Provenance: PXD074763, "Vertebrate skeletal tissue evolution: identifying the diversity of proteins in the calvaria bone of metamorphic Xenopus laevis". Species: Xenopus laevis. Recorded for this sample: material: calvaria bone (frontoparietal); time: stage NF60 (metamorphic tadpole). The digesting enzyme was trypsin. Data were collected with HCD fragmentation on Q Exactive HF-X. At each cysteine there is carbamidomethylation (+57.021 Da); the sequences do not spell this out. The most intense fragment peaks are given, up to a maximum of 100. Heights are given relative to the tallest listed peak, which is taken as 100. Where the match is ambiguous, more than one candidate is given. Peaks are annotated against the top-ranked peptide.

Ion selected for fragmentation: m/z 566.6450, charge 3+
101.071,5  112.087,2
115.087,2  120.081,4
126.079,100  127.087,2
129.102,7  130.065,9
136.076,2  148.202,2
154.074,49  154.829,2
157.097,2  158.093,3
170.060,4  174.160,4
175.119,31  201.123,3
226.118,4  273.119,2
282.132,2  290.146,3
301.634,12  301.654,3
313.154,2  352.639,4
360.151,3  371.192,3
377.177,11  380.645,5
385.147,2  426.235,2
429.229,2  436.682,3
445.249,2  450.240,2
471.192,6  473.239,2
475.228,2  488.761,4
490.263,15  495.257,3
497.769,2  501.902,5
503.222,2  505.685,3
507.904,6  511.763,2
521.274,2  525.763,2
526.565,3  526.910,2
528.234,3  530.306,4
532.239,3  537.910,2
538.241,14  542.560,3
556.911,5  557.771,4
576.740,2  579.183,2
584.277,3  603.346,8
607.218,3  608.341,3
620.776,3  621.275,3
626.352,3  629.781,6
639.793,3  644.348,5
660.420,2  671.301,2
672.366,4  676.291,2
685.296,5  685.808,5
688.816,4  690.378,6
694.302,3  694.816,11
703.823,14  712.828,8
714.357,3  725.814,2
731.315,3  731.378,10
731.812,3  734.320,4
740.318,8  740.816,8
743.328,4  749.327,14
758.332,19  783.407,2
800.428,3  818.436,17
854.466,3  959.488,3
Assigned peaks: y1 at 175.119; y4 at 530.306; y5 at 644.348; y6 at 731.378; y8 at 959.488; b3 at 313.154; b4 at 426.235; b6 at 626.352; b8 at 854.466; y1-NH3 at 158.093; y6-NH3 at 714.357; b5-H2O at 495.257; b6-H2O at 608.341; a2 at 157.097; immonium Q at 101.071; immonium R-NH3 at 112.087
ID: SPQLSLIDLSNNQIR, 0.90
Molecular formula: C72H124N22O25 | Monoisotopic mass: 1696.9108 Da | Mass error: +1.4 ppm | Cleavages seen: 9 of 14 | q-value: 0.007 | Species: Xenopus laevis | Observed mass: 1696.913 Da | Order taken from the database: S1-Q3, S5-L6, N12-I14